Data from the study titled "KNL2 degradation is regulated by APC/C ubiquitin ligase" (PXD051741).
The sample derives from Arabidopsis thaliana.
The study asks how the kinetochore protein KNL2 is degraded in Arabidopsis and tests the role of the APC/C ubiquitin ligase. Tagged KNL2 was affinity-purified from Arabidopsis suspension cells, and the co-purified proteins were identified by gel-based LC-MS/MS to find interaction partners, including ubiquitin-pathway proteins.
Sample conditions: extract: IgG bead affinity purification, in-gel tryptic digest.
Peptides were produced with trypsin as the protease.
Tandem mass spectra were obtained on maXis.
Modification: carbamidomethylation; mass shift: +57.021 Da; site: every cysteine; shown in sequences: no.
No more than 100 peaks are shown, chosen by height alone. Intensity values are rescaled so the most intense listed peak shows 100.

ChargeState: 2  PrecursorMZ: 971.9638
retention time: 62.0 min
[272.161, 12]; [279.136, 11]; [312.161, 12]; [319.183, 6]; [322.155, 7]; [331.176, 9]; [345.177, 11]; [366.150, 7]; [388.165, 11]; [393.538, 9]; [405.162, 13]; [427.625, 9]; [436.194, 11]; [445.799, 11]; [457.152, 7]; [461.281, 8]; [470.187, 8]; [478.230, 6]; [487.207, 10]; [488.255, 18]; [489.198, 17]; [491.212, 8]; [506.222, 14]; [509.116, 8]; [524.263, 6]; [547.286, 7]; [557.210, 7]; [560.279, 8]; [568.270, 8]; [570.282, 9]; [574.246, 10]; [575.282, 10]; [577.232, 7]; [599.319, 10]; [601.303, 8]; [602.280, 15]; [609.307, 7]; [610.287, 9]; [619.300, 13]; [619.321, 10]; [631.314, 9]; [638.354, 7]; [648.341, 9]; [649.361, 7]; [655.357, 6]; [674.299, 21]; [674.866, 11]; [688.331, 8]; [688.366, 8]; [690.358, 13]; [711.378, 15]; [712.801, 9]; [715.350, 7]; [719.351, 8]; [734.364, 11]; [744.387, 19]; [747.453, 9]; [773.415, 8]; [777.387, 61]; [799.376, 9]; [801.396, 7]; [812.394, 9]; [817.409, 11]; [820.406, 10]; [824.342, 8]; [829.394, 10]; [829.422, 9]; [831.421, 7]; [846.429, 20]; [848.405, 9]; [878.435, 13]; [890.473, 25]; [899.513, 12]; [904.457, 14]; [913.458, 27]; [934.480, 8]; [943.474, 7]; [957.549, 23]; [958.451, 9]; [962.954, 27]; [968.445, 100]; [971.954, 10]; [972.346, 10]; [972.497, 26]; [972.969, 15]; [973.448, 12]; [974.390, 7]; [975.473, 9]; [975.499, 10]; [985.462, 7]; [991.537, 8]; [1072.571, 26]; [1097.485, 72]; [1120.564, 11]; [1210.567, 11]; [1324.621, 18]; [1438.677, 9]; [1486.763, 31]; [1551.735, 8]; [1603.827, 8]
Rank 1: QTEFLNIEPFDYEAAR
Confidence: 90%
Could also be: none in contention
PTMs: none; Calculated monoisotopic mass: 1941.9109 Da; Error: +1.1 ppm; Intensity explained: 27%; Measured neutral mass: 1941.913 Da; Order taken from the database: Q1-F4, P9-R16
Assigned peaks: y8 968.445 | y9 1097.485 | p-H2O²⁺ 962.954 | b7 846.429 | y11 1324.621 | b4-NH3 489.198 | b5-NH3 602.280 | b4 506.222 | b5 619.300 | y10 1210.567 | p²⁺ 971.954 | y14-H2O²⁺ 848.405 | b8-NH3 958.451 | b8 975.473 | y12²⁺ 719.351 | a4 478.230